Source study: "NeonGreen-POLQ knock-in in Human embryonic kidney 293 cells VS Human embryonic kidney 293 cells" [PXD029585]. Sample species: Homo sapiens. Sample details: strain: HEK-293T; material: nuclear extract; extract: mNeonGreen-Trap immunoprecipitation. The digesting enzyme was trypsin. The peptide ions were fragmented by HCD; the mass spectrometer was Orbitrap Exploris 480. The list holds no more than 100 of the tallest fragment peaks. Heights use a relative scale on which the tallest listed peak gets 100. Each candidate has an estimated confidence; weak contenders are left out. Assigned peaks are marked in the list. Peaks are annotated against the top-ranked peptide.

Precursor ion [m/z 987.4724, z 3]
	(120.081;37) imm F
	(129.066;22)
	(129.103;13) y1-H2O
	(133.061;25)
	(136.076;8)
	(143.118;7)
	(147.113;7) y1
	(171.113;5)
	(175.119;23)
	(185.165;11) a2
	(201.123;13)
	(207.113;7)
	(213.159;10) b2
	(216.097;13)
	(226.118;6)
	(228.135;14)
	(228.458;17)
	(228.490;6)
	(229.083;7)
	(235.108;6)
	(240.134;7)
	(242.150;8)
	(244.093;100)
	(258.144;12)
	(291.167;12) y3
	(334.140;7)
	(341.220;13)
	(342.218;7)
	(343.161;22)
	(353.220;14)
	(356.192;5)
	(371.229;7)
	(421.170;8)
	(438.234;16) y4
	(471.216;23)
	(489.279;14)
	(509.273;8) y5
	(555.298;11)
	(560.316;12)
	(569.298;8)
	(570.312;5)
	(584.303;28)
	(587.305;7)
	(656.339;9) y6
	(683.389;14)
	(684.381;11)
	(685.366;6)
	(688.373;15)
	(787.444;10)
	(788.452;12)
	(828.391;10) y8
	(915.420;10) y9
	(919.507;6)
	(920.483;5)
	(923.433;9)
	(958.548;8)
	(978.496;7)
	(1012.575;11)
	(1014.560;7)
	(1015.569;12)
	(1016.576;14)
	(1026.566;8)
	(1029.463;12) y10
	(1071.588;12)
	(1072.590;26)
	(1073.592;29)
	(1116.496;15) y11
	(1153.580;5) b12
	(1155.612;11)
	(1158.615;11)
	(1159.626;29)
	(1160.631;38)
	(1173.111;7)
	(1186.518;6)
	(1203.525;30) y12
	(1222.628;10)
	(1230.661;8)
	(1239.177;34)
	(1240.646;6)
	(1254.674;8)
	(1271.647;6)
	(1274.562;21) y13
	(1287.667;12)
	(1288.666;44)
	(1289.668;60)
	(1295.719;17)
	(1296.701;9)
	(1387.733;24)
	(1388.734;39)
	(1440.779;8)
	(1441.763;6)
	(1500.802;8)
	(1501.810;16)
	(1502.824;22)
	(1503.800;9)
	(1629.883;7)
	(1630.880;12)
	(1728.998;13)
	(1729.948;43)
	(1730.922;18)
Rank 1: IVSFGFGSSTGLSFADLASSNSGDFAFGSK (90%)
Modified residues: none; Chemical formula: C133H194N32O45; Error: +2.6 ppm; Explained intensity: 15%; Bond coverage: 13 of 29; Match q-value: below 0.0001; Protein match: E3 SUMO-protein ligase RanBP2 (RANBP2, P49792); Species: Homo sapiens; Measured neutral mass: 2959.395 Da; Order not fixed by the main ion series: I1-V2, S3-L12, S13-L17, G23-D24, G28-S29